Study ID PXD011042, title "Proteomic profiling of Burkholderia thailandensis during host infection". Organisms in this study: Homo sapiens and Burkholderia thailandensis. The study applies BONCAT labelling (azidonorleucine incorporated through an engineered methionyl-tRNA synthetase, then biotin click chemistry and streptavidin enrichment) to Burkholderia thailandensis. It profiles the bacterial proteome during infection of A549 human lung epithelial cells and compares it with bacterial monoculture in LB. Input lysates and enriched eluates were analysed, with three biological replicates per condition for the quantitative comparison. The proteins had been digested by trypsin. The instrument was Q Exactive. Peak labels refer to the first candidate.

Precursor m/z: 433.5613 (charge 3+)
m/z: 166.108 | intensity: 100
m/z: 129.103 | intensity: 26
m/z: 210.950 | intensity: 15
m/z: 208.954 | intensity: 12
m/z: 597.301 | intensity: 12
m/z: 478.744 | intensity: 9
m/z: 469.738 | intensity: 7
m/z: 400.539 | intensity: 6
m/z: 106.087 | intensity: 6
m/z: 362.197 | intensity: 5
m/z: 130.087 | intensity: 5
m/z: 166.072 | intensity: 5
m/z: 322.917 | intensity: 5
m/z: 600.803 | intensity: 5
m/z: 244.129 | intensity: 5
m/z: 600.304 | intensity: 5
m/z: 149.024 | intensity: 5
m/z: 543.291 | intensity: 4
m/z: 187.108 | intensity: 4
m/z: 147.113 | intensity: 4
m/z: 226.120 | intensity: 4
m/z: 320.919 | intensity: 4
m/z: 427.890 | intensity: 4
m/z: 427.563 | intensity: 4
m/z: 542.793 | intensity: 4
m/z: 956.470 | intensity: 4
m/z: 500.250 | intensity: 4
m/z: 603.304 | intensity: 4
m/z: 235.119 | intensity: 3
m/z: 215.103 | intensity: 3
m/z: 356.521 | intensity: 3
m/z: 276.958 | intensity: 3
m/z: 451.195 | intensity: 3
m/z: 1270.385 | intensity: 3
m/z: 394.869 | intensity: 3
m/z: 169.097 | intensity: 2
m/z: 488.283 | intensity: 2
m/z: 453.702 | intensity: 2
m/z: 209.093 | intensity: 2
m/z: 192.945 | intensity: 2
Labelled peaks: 147.11 is y1+ | 500.25 is y4+ | 597.30 is y5+ | 956.47 is y9+ | 478.74 is y9++ | 542.79 is y10++ | 362.20 is y10+++ | 600.30 is y11++ | 400.54 is y11+++ | 215.10 is b2+ | 244.13 is b5++ | 129.10 is y1-H2O+ | 130.09 is y1-NH3+ | 469.74 is y9-H2O++ | 187.11 is a2+ | 427.56 is precursor-H2O+++ | 427.89 is precursor-NH3+++ | 451.20 is internal PHTD | 543.29 is y10++ 13C | 600.80 is y11++ 13C
Proposed peptides: {"VDKGSSKPHTDK": "almost certain, 99%"}
Mods: none
Molecular formula: C54H91N17O20
Monoisotopic mass: 1297.6626 Da
Mass error: -0.4 ppm
Intensity explained: 40%
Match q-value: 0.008
From protein: Large ribosomal subunit protein uL11 (rplK, Q2SU15)
Residues: 86-97
Taxon: Burkholderia thailandensis
Observed mass: 1297.662 Da